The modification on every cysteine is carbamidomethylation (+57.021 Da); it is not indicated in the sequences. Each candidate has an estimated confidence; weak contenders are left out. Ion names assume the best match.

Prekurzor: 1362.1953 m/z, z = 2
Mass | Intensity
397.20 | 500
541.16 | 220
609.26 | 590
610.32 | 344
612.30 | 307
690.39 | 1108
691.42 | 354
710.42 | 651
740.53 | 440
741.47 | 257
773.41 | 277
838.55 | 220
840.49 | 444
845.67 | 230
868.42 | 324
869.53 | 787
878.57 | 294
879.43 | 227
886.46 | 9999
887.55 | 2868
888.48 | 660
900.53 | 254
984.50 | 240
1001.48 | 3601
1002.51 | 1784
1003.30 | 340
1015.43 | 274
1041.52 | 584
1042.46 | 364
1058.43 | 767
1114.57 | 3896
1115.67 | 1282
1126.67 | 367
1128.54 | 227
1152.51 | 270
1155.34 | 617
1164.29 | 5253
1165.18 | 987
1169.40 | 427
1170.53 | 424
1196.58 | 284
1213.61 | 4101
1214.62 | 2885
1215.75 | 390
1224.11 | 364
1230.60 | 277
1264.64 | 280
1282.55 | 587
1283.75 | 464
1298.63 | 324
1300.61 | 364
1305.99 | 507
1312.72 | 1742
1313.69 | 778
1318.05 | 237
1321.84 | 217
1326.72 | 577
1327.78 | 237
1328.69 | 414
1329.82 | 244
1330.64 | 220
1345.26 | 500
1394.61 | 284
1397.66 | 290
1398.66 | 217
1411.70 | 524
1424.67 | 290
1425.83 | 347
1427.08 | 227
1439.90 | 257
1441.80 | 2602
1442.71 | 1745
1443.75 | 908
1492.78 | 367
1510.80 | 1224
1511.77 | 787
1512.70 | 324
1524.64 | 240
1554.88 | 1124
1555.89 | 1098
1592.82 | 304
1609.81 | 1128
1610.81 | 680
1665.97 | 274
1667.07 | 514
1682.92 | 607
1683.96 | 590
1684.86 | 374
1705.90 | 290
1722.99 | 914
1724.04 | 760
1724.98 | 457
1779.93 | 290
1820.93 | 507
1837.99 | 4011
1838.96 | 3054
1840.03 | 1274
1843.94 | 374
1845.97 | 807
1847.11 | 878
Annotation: [(690.39, "y6"), (886.46, "y8 +PV"), (1001.48, "y9 +D"), (1114.57, "y10 +L"), (1213.61, "y11 +V"), (1312.72, "y12 +V"), (1441.80, "y13 +E"), (1554.88, "y14 +I"), (1682.92, "y15 +Q"), (1845.97, "y16 +Y"), (1164.29, "y21^2+"), (397.20, "b4"), (609.26, "b6 +PD"), (710.42, "b7 +T"), (878.57, "b9 +PA"), (1041.52, "b10 +Y"), (1282.55, "b12 +QI"), (1411.70, "b13 +E"), (1510.80, "b14 +V"), (1609.81, "b15 +V"), (1722.99, "b16 +L"), (1837.99, "b17 +D"), (868.42, "y8-H2O"), (869.53, "y8-NH3"), (984.50, "y9-NH3"), (1196.58, "y11-NH3"), (1424.67, "y13-NH3"), (1665.97, "y15-NH3"), (1152.51, "b11-NH3"), (1264.64, "b12-H2O"), (1394.61, "b13-NH3"), (1492.78, "b14-H2O"), (1592.82, "b15-NH3"), (1705.90, "b16-NH3"), (1820.93, "b17-NH3"), (691.42, "y6 iso1"), (887.55, "y8 iso1"), (1002.51, "y9 iso1"), (1042.46, "b10 iso1"), (1115.67, "y10 iso1"), (1214.62, "y11 iso1"), (1313.69, "y12 iso1"), (1442.71, "y13 iso1"), (1511.77, "b14 iso1"), (1555.89, "y14 iso1"), (1610.81, "b15 iso1"), (1683.96, "y15 iso1"), (1724.04, "b16 iso1"), (1838.96, "b17 iso1"), (1847.11, "y16 iso1")]
Plausible peptides:
1) LPADPDTPAYQIEVVLDPVSQEAQK 99%
PTMs: none | Molecular formula: C121H191N29O42 | Calculated mass: 2722.3701 Da | Bond coverage: 13 of 24 | Measured neutral mass: 2722.376 Da

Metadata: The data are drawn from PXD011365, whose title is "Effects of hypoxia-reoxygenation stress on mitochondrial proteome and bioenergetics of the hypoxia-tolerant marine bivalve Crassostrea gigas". The sample under study is from Magallana gigas. Conditions of this sample: material: gill mitochondria; extract: phosphoprotein-enriched mitochondrial proteins. Enzyme used for proteolysis: trypsin. Fragment m/z values are accurate only to about 0.5.